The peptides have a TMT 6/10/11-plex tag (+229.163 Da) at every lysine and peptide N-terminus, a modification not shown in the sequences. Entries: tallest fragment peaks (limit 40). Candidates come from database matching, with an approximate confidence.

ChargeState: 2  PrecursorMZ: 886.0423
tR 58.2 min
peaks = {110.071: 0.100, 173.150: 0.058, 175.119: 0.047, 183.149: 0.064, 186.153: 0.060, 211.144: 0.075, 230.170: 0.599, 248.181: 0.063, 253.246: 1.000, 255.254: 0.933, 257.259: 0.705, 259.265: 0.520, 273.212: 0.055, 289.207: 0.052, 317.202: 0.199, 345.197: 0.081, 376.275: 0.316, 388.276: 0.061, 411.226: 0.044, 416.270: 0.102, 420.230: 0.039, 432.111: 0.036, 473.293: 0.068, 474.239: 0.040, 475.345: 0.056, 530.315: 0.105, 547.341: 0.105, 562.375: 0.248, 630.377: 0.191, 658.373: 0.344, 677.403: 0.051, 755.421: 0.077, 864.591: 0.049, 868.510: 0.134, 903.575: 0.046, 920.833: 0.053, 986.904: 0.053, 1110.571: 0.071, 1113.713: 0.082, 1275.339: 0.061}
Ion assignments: [(376.275, "y1"), (475.345, "y2"), (562.375, "y3"), (677.403, "y4"), (903.575, "y6"), (1113.713, "y8"), (317.202, "b1"), (416.270, "b2"), (473.293, "b3"), (530.315, "b4"), (658.373, "b5"), (755.421, "b6"), (868.510, "b7"), (289.207, "a1"), (388.276, "a2"), (630.377, "a5"), (230.170, "intact tag")]
ID: SVGGQPIIIDSVK [99%]
PTMs: only the fixed ones
Elemental formula: C74[13C]8H141N17[15N]2O23
Calculated mass: 1770.0657 Da
Precursor error: +2.5 ppm
Explained intensity: 39%
From protein: glutamate-1-semialdehyde 2,1-aminomutase (KIW84_050033, A0A9D4WIQ7)

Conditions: Sample from Lathyrus oleraceus subsp. oleraceus. Experimental condition: material: seed protein isolate. The peptides come from proteins digested with trypsin. Data were collected on Q Exactive.